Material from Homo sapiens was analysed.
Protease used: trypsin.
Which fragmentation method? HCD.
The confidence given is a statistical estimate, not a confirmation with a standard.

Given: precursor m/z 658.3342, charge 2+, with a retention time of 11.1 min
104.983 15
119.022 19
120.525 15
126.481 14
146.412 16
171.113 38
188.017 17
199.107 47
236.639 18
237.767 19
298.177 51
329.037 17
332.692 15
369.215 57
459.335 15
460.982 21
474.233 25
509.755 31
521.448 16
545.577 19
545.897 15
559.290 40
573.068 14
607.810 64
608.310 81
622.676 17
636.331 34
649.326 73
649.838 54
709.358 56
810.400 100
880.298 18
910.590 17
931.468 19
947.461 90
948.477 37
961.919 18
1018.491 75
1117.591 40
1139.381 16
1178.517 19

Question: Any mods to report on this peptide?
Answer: No, there is none to report.

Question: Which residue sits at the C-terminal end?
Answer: Arginine (R).

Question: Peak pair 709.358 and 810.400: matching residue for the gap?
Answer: The match is threonine (T): gap 101.042, residue mass 101.048.

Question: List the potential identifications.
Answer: TPVAHTTSATSSR
Probability correct: 99%

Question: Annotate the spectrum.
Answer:
171.113: a2
199.107: b2
298.177: b3
369.215: b4
474.233: y9^2
509.755: y10^2
559.290: y11^2
607.810: y12^2
608.310: y6
649.326: precursor-H2O^2
709.358: y7
810.400: y8
947.461: y9
1018.491: y10

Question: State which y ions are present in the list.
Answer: y6, y7, y8, y9, y10, y11 and y12.